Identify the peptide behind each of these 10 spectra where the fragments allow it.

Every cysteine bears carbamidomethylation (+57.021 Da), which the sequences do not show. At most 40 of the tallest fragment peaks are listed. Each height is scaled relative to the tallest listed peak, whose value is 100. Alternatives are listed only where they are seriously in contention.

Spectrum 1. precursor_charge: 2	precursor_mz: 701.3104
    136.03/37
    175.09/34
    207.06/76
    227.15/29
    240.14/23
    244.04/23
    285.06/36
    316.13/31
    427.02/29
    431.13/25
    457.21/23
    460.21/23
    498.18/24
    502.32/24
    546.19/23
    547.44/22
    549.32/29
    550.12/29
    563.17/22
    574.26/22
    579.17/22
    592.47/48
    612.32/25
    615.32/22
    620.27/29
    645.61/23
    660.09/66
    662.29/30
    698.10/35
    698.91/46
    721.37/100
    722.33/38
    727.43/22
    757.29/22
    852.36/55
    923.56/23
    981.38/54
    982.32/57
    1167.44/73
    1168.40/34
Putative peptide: no confident match

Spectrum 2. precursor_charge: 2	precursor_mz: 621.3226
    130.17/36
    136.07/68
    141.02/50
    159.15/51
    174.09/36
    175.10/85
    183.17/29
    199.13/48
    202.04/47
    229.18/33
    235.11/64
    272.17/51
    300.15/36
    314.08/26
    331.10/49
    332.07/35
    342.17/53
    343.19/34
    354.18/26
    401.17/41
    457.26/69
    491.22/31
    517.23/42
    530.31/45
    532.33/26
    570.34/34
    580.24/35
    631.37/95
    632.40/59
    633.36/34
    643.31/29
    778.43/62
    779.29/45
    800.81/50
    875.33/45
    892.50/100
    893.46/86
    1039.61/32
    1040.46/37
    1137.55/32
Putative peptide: no confident match

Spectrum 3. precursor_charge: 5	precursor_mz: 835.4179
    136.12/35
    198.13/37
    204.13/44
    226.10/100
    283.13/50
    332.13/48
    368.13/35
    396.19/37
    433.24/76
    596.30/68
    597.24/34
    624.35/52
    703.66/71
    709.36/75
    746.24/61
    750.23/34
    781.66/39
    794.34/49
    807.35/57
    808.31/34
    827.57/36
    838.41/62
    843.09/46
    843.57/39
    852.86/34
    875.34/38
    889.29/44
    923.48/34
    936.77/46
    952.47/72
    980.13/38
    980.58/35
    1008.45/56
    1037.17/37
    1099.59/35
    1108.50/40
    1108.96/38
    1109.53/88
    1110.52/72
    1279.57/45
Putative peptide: AAPQGLLDIADLHSEM(ox)KPHQNSTAQSHGITGIEIYTGAGK - 0.90
Assigned peaks:
136.12,immonium Y
204.13,y(2)+
332.13,y(4)+
368.13,b(4)+
433.24,y(5)+
596.30,y(6)+
597.24,y(6)+ 13C
709.36,y(7)+
838.41,y(8)+
952.47,b(18)++
1008.45,y(10)+
1037.17,y(29)+++
1109.53,y(11)+
1110.52,y(11)+ 13C
1279.57,y(13)+

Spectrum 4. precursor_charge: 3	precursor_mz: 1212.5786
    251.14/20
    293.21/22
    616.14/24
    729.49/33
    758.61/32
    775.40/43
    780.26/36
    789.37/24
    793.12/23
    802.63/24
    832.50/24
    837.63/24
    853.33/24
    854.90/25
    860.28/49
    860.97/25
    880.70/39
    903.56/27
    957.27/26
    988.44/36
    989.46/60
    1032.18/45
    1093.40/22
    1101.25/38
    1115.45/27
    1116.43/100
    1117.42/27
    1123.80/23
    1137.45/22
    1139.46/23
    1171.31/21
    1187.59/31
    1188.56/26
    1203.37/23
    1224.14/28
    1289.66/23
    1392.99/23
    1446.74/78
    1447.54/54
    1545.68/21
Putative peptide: none found

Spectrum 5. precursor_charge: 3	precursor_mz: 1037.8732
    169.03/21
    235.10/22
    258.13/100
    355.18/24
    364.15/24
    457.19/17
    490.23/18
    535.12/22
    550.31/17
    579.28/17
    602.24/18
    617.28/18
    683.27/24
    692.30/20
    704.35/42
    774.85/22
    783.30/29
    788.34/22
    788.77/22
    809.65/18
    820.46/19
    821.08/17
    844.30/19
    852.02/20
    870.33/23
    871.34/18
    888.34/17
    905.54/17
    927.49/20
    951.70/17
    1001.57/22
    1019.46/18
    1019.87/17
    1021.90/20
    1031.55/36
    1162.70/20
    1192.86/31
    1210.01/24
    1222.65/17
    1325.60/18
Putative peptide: no reliable match

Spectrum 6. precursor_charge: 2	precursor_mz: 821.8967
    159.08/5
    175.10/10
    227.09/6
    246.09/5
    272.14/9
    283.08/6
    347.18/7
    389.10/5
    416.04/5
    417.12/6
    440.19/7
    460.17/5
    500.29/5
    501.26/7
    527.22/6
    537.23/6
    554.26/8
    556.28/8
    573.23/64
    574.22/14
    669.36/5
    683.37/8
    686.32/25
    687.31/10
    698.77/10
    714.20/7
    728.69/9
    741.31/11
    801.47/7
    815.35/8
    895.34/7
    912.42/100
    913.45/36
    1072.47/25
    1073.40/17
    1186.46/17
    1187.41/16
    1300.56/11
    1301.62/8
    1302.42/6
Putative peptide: unknown

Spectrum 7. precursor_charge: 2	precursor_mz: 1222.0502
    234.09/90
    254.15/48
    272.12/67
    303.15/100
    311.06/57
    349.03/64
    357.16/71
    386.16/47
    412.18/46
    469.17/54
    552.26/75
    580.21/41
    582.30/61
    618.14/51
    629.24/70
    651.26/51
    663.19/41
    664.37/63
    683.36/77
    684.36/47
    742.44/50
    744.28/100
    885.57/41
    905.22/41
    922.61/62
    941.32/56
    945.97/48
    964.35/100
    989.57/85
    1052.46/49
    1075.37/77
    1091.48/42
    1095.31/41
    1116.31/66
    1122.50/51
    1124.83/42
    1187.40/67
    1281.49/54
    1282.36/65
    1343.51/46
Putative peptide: unassigned

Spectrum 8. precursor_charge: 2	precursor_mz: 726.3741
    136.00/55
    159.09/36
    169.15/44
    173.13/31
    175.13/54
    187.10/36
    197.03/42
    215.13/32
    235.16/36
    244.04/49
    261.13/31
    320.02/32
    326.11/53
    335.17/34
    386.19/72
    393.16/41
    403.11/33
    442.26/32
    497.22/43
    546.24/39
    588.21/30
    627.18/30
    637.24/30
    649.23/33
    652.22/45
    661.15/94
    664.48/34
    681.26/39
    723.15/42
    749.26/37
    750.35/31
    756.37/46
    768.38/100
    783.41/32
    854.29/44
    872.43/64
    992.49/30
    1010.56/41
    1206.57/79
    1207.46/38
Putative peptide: no reliable match

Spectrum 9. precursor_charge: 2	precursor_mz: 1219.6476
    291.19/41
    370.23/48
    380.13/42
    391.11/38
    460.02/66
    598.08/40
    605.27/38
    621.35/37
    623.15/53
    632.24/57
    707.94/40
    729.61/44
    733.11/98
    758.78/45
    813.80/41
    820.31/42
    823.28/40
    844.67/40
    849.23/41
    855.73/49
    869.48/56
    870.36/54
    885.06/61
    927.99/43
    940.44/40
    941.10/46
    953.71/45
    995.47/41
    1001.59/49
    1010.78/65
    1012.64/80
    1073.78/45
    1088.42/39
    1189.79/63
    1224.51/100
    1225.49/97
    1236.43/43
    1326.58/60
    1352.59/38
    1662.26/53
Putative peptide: none found

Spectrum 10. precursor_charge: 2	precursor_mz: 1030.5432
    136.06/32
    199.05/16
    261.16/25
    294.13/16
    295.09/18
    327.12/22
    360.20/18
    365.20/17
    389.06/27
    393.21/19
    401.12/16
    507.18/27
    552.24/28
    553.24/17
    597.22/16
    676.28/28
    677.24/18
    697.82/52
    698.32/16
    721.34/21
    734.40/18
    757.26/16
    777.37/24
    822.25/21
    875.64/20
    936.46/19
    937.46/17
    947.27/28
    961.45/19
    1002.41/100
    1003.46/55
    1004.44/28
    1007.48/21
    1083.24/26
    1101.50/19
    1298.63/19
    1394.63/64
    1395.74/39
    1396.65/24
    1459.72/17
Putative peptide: no confident match

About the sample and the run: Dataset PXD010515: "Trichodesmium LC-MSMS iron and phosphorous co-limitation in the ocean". Species sampled: Trichodesmium erythraeum IMS101. Trichodesmium erythraeum IMS101 was grown under replete, iron-limited, phosphorus-limited and Fe/P co-limited conditions. Cell lines had been selected under 380 or 750 ppm CO2 for about 7 years. The study compares label-free proteomes across nutrient and CO2 treatments with three biological replicates each. Sample details: strain: IMS101. Protein digestion was performed with trypsin. Acquisition was done on Orbitrap Fusion. MS2 resolution: low (0.5 m/z tolerance).